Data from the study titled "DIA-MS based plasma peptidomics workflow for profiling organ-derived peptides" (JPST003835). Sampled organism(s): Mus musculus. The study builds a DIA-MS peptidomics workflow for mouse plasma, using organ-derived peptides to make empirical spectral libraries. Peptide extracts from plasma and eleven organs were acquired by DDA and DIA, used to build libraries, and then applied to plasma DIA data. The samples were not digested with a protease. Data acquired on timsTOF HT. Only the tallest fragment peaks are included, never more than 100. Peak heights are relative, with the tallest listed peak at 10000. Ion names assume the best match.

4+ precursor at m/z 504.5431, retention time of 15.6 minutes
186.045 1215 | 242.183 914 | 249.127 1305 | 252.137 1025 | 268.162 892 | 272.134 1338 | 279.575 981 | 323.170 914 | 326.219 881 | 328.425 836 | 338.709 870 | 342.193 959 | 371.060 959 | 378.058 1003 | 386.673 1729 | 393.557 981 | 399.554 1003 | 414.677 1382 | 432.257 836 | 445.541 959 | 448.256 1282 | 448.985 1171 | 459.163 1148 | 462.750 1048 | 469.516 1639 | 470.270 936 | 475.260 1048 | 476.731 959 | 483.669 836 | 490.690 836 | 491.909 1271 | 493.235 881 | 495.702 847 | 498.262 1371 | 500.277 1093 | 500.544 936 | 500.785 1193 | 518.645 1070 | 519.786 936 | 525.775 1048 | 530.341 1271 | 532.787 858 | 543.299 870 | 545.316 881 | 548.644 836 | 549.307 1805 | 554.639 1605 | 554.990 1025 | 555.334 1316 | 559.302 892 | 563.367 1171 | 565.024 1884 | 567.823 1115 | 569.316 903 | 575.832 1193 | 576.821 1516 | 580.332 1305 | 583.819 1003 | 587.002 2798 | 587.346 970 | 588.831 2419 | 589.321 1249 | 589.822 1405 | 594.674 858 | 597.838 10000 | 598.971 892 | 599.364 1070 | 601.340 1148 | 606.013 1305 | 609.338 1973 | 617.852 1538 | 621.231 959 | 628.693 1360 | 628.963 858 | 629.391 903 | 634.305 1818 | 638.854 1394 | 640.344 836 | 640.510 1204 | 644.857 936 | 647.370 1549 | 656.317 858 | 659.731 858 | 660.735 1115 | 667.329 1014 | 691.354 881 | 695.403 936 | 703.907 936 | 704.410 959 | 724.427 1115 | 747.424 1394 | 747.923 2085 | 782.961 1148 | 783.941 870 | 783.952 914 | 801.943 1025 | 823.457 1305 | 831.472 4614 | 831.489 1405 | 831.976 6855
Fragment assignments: 597.84 y9(2+) | 831.98 y14(2+) 13C | 831.47 y14(2+) | 587.00 y15(3+) | 588.83 y9-18(2+) | 747.92 y12(2+) 13C | 609.34 b7 | 549.31 y8(2+) | 647.37 y10(2+) | 589.82 y9-17(2+) 13C | 638.85 y10-17(2+) | 747.42 y12(2+) | 606.01 y16(3+) | 589.32 y9-17(2+) | 782.96 y13(2+) | 500.28 prec-17(4+) | 252.14 int GPP | 704.41 b8-18 | 695.40 y11-17(2+) | 703.91 y11(2+) | 323.17 int AGPP | 569.32 y4 | 783.94 b15-17(2+)
Proposed peptides:
  KAGPPASIVPLMRQHRTR [very high, 99%]
Formula: C87H151N31O22S
Monoisotopic mass: 2014.1371 Da
Precursor mass error: +3.1 ppm
Share of listed intensity explained: 37%
Bonds covered: 10 of 17
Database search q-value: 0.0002
Protein match: Serine/threonine-protein kinase PAK 4 (Pak4, Q8BTW9)
Organism: Mus musculus
Observed mass: 2014.143 Da